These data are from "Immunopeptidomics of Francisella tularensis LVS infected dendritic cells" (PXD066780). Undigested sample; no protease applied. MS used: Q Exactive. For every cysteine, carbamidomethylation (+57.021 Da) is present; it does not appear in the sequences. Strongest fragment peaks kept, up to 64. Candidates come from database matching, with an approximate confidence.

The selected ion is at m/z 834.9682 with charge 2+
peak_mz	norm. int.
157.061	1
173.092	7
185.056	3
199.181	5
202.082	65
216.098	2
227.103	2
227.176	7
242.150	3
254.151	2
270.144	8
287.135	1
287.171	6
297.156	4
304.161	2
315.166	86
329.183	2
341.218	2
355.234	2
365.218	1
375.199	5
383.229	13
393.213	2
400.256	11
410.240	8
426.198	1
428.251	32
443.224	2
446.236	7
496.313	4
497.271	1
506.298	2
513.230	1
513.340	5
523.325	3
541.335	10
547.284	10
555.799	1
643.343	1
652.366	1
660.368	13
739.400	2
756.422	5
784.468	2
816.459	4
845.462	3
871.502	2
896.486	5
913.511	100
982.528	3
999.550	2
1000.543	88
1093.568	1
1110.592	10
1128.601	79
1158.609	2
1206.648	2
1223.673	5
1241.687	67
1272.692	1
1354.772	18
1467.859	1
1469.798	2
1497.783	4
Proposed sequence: SNLLLQSPGVLTAARE
Confidence in the match: 99%
Modifications: none | Chemical formula: C72H125N21O24 | Theoretical neutral mass: 1667.9206 Da | Error: +0.7 ppm | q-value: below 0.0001 | Observed mass: 1667.922 Da | Order taken from the database: S1-N2, G9-V10, R15-E16
Explained peaks: {"173.09": "TA internal", "185.06": "b2-NH3", "199.18": "LL-CO internal", "202.08": "b2", "216.10": "QS internal", "227.18": "LL internal", "242.15": "LQ internal", "254.15": "PGV internal", "287.14": "y2-NH3", "287.17": "a3", "297.16": "b3-H2O", "304.16": "y2", "315.17": "b3", "329.18": "LQS internal", "341.22": "NLL internal", "355.23": "LLQ internal", "375.20": "y3", "400.26": "a4", "410.24": "b4-H2O", "428.25": "b4", "446.24": "y4", "513.34": "a5", "523.33": "b5-H2O", "541.34": "b5", "547.28": "y5", "555.80": "y11-H2O²⁺", "643.34": "y6-NH3", "652.37": "b6-NH3", "660.37": "y6", "739.40": "b7-NH3", "756.42": "b7", "816.46": "y8", "896.49": "y9-NH3", "913.51": "y9", "982.53": "y10-H2O", "1000.54": "y10", "1110.59": "y11-H2O", "1128.60": "y11", "1223.67": "y12-H2O", "1241.69": "y12", "1354.77": "y13", "1467.86": "y14"}